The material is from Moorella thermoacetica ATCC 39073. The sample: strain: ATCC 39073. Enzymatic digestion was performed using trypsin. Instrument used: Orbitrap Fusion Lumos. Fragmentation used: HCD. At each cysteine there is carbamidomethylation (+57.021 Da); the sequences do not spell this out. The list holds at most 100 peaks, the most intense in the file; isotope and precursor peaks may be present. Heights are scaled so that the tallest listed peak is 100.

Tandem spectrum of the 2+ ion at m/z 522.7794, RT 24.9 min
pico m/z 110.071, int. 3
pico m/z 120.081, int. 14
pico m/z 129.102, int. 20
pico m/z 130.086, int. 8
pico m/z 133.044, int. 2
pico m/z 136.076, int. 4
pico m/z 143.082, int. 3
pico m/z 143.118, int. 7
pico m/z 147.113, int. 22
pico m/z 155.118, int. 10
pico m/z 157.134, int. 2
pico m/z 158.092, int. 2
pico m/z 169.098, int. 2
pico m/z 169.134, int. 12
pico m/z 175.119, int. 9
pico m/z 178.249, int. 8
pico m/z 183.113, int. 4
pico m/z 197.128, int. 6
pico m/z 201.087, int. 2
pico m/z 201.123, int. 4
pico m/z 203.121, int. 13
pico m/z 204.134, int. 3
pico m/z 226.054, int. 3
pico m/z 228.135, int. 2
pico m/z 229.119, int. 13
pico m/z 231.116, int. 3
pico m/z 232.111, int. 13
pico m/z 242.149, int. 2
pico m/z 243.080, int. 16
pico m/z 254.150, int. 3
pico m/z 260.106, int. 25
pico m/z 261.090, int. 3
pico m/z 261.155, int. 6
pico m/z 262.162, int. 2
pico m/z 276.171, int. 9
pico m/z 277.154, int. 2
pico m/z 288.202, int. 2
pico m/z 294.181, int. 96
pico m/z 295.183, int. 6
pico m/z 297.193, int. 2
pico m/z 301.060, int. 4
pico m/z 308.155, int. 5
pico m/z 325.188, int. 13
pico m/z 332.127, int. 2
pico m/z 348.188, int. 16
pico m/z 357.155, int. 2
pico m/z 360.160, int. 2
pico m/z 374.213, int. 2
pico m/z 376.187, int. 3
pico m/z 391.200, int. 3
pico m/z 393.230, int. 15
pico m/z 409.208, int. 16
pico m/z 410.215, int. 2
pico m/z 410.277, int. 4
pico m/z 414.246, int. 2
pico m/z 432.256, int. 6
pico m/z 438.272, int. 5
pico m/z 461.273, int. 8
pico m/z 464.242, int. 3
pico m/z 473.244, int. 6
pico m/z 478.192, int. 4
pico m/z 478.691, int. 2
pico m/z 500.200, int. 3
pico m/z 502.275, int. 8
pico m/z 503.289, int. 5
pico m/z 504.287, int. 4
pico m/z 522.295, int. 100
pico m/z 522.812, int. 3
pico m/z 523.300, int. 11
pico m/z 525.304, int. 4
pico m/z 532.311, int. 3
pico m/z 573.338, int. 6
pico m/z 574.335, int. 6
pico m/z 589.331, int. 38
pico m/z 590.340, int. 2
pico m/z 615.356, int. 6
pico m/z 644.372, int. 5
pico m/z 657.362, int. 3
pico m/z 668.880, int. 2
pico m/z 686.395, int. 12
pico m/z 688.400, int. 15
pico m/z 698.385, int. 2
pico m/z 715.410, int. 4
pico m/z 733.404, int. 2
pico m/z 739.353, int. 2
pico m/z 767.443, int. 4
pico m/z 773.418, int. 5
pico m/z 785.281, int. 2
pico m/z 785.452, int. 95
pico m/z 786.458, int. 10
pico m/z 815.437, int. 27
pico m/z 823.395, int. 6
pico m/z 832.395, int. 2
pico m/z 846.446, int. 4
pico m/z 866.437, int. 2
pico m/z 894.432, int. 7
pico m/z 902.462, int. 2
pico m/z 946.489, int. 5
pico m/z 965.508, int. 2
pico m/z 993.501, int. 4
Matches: {"VCPVGAISGGK": 0.99}
Mods: only the fixed ones
Formula: C44H77N13O14S
Theoretical neutral mass: 1043.5434 Da
Backbone bonds with an ion: 10 of 10
Residues whose order the peaks leave open: none
Labelled peaks: 147.113: y1 | 204.134: y2 | 261.155: y3 | 348.188: y4 | 461.273: y5 | 532.311: y6 | 589.331: y7 | 688.400: y8 | 785.452: y9 | 393.230: y9++ | 473.244: y10++ | 260.106: b2 | 129.102: y1-H2O | 130.086: y1-NH3 | 767.443: y9-H2O | 464.242: y10-H2O++ | 232.111: a2 | 228.135: internal VGA | 242.149: internal GAI | 254.150: internal PVG | 325.188: internal PVGA | 438.272: internal PVGAI | 525.304: internal PVGAIS | 133.044: C(cam) immonium | 786.458: y9 iso1